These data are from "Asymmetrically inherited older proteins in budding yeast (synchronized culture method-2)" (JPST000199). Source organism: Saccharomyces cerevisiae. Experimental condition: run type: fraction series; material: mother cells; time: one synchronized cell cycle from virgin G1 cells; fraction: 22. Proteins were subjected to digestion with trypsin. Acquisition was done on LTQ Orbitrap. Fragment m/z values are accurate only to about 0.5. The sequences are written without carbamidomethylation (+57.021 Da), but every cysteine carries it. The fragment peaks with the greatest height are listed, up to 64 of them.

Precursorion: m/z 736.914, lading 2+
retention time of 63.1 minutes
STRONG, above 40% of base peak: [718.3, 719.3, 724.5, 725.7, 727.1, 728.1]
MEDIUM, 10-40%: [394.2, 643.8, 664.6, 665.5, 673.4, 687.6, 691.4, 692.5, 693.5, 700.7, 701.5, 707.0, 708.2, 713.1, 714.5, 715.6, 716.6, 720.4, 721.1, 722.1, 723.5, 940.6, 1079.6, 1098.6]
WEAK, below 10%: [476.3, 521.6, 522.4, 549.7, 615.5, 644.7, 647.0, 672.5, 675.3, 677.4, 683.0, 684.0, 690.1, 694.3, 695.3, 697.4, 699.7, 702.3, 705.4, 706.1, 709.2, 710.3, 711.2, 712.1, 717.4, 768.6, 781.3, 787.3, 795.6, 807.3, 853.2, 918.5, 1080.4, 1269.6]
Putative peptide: VSGMGTSK(+6)PLDLAGK(+6)
Probability: 99%
Formula: C50[13C]12H109N17O21S
Bond coverage: 7 of 14
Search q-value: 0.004
Interpreted peaks: 394.2 y(4); 549.7 y(11)++; 615.5 y(12)++; 643.8 y(13)++; 687.6 y(14)++; 719.3 y(7); 720.4 y(7) 13C; 940.6 y(9); 1079.6 b(11); 1098.6 y(11); 1269.6 y(13)-NH3